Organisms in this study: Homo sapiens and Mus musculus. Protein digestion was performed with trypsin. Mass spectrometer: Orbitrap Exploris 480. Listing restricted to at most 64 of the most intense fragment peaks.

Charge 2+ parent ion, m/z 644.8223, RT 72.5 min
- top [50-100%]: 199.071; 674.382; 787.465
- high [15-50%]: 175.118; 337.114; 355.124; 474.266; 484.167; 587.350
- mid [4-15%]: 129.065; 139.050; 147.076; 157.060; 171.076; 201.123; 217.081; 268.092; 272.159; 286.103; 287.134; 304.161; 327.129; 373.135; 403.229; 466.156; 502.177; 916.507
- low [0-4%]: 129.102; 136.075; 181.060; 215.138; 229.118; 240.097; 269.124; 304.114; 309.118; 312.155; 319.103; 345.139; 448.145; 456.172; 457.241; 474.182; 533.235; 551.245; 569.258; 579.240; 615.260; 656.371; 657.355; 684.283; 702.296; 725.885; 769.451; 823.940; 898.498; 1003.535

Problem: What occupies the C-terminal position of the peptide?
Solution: It is arginine (R).

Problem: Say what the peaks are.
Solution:
mz,ion
674.382,y6
787.465,y7
199.071,b2
474.266,y4
175.118,y1
355.124,b4-H2O
587.350,y5
484.167,b5-H2O
217.081,internal SE
403.229,y3
304.161,y2
916.507,y8
502.177,b5
373.135,b4
286.103,b3
268.092,b3-H2O
272.159,internal SLA
287.134,y2-NH3
201.123,internal IS
171.076,a2
345.139,a4
898.498,y8-H2O
181.060,b2-H2O
304.114,internal SSE
684.283,b7-H2O
1003.535,y9
457.241,y4-NH3
769.451,y7-H2O
615.260,b6
229.118,internal VE
656.371,y6-H2O
702.296,b7
474.182,a5
657.355,y6-NH3

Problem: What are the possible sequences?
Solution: [-17.0265]-QSSSEISLAVER - 99%